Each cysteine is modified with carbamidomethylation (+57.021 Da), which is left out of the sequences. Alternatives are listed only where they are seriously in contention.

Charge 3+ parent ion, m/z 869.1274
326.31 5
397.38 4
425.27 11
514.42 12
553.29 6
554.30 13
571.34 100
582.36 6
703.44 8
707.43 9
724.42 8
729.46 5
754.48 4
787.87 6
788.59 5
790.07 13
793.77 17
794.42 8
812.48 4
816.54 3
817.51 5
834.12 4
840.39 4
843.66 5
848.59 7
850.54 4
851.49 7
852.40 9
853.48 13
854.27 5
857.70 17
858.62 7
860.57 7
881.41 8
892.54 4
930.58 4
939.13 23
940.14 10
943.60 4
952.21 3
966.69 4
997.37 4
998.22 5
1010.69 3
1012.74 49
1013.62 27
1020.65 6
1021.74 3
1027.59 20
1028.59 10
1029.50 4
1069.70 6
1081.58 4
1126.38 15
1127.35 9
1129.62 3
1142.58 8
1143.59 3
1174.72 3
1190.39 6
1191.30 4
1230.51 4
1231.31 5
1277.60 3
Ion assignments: 703.44 (y6), 816.54 (y7), 930.58 (y8), 1027.59 (y9), 514.42 (y9^2), 1142.58 (y10), 857.70 (y15^2), 939.13 (y16^2), 1012.74 (y17^2), 1126.38 (y19^2), 1190.39 (y20^2), 582.36 (b5), 729.46 (b6), 892.54 (b7), 1020.65 (b8), 790.07 (b13^2), 952.21 (b16^2), 554.30 (a5), 793.77 (y14^2 or y20^3), 1021.74 (b8+i), 1028.59 (y9+i), 1143.59 (y10+i)
Matches: {"ILQNLFYKPMSQDPNISNELIK": "firm, 99%"}
Monoisotopic mass: 2604.3622 Da
Matched intensity: 41%
Bond coverage: 11 of 21

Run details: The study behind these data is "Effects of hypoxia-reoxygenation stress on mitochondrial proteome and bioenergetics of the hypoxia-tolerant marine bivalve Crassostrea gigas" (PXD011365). Sampled organism(s): Magallana gigas. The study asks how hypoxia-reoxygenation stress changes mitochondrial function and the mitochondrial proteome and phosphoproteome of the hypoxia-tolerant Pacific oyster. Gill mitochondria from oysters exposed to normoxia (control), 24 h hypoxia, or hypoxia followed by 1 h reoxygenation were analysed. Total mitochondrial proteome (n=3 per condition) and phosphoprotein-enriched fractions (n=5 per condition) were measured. Experimental condition: material: gill mitochondria; extract: phosphoprotein-enriched mitochondrial proteins. The sample was digested using trypsin. Fragment m/z values are accurate only to about 0.5.